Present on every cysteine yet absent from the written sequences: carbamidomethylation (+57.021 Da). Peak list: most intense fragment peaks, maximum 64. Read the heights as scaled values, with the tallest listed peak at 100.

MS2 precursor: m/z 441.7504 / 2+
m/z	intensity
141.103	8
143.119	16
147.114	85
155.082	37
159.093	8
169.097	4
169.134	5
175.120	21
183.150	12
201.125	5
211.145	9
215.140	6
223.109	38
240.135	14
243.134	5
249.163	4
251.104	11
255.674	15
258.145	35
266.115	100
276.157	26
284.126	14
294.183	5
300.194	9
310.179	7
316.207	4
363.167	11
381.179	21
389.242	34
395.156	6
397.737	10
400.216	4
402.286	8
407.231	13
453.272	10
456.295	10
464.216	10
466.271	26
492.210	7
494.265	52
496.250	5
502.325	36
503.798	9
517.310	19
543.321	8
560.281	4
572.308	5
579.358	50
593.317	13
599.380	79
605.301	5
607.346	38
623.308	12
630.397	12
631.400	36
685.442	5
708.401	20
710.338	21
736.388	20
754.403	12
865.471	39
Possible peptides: unassigned
Neutral mass: 881.486 Da

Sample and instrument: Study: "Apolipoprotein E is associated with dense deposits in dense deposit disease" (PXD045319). The sample material stems from Homo sapiens. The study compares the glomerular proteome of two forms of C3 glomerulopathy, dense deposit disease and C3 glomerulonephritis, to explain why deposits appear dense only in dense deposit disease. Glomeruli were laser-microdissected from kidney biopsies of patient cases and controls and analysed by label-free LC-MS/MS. Recorded for this sample: material: laser-microdissected glomeruli (FFPE kidney biopsy); clinical group: C3 glomerulonephritis. The digesting enzyme was trypsin.